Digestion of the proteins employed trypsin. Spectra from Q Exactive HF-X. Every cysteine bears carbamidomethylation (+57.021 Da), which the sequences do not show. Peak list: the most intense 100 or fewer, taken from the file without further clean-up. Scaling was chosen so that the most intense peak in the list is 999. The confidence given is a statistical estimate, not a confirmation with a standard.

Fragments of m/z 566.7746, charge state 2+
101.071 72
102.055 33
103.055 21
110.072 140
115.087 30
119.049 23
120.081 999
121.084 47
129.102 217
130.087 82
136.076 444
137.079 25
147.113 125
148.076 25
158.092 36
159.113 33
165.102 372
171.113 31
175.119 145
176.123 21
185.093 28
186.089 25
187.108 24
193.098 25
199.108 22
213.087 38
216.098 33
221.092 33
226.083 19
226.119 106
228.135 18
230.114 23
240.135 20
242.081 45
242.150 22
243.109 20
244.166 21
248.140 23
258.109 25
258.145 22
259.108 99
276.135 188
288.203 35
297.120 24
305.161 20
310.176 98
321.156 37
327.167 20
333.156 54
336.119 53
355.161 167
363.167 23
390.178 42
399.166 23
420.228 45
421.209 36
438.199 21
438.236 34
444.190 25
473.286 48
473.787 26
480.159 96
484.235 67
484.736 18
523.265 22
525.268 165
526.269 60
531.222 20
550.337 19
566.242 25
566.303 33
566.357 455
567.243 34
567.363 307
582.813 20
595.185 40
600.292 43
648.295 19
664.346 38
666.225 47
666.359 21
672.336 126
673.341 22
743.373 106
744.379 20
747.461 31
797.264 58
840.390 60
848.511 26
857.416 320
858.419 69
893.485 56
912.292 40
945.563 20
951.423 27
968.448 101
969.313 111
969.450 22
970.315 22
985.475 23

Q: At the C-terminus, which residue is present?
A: K, lysine.

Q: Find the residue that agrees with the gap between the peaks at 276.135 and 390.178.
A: Gap of 114.043 observed, consistent with residue mass 114.043 for asparagine (N).

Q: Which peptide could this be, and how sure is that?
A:
1. FQNAFSQYK, 99%

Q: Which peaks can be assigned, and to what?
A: y1 at 147.113; y2 at 310.176; y3 at 438.236; y4 at 525.268; y5 at 672.336; y6 at 743.373; y7 at 857.416; y8 at 985.475; b2 at 276.135; b3 at 390.178; y1-H2O at 129.102; y1-NH3 at 130.087; y3-H2O at 420.228; y3-NH3 at 421.209; y7-NH3 at 840.390; y8-NH3 at 968.448; y8-H2O²⁺ at 484.235; b2-NH3 at 259.108; b4-NH3 at 444.190; a2 at 248.140; int NA-CO at 158.092; int NA at 186.089; int SQ at 216.098; int QN at 243.109; int NAF at 333.156; int FSQ at 363.167; imm(Q) at 101.071; imm(F) at 120.081; imm(Y) at 136.076; imm(F)+i at 121.084; imm(Y)+i at 137.079; y8-H2O²⁺+i at 484.736; y4+i at 526.269; y5+i at 673.341; y6+i at 744.379; y7+i at 858.419; y8-NH3+i at 969.450